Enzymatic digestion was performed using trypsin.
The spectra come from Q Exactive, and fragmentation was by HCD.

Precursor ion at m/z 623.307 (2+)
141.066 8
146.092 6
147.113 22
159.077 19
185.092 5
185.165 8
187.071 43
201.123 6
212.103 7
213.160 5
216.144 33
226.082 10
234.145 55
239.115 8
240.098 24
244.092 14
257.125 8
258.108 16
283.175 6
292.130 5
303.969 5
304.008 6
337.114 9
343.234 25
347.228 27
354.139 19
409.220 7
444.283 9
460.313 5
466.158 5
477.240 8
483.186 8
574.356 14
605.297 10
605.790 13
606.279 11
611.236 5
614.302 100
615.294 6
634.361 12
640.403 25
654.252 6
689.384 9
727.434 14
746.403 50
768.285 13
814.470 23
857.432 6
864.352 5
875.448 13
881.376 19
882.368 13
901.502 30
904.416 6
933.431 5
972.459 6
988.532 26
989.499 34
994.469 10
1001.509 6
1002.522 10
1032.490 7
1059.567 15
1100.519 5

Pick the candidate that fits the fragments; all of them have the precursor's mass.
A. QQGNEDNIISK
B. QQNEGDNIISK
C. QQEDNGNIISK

The answer is QQNEGDNIISK, option B. Matched b and y ions: 8 for A, 10 for B and 7 for C.

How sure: confident, 99%
Fragment assignments: y1 +K = 147.113 | y2 +S = 234.145 | y3 +I = 347.228 | y4 +I = 460.313 | y5 +N = 574.356 | y6 +D = 689.384 | y7 +G = 746.403 | y8 +E = 875.448 | y9 +N = 989.499 | b2 +QQ = 257.125 | y8-H2O = 857.432 | y9-NH3 = 972.459 | y10-NH3 = 1100.519 | b2-H2O = 239.115 | b2-NH3 = 240.098 | b3-NH3 = 354.139 | b4-NH3 = 483.186 | b6-H2O = 654.252 | b7-H2O = 768.285 | b8-H2O = 881.376 | p-H2O++ = 614.302 | int IS = 201.123 | int NE-H2O = 226.082 | int NE = 244.092
Probably co-isolated: GEASSSSPVTPVK (2+), giving b2 = 187.071 | b3 = 258.108 | y3 = 343.234 | y4 = 444.283 | y6 = 640.403 | y7 = 727.434 | y8 = 814.470 | y9 = 901.502 | y10 = 988.532 | y11 = 1059.567